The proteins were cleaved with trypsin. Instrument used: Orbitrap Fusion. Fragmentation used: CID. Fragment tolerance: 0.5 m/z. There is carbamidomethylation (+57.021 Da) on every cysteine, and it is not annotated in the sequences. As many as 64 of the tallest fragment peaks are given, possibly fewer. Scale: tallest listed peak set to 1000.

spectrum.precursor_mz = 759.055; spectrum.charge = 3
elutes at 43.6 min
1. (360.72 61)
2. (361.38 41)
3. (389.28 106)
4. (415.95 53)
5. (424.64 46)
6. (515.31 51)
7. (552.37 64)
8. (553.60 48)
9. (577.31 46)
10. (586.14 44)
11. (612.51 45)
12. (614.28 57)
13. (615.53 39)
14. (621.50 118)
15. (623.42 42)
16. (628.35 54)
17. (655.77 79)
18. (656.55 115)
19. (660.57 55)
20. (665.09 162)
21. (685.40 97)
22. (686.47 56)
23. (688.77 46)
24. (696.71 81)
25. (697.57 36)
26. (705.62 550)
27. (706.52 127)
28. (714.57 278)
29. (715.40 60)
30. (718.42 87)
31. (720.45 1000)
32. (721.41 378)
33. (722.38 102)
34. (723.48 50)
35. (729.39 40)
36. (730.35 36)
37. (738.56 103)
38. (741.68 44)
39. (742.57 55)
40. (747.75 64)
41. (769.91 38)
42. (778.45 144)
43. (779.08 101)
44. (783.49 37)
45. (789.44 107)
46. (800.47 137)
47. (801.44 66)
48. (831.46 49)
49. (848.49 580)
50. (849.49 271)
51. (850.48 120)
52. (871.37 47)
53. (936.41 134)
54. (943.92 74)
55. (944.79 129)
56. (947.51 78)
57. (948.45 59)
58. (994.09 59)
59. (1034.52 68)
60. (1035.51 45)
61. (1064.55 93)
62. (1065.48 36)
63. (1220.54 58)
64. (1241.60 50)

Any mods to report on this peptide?
No modification to report.

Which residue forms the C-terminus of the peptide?
Arginine, symbol R.

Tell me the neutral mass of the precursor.
It is 2274.143 Da, since (m/z − 1.00728) × 3 gives that value.

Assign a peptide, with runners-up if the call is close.
KVESAVADPDSAASVQPAYVDR
Probability: 99%
Close rivals: none in contention

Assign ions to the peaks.
360.72: y6++, 389.28: y3, 515.31: b5, 552.37: y4, 621.50: b13++, 665.09: b14++, 685.40: b7, 686.47: b7 iso1, 705.62: b15-H2O++, 714.57: b15++, 720.45: y6, 721.41: y6 iso1, 738.56: y14++, 778.45: b16++, 783.49: b8-NH3, 800.47: b8, 801.44: b8 iso1, 848.49: y7, 849.49: y7 iso1, 943.92: b19++, 947.51: y8, 948.45: y8 iso1, 1034.52: y9, 1035.51: y9 iso1, 1241.60: b13

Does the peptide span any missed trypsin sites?
1 missed: after K1.

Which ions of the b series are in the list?
b5, b7, b8, b13, b14, b15, b16 and b19.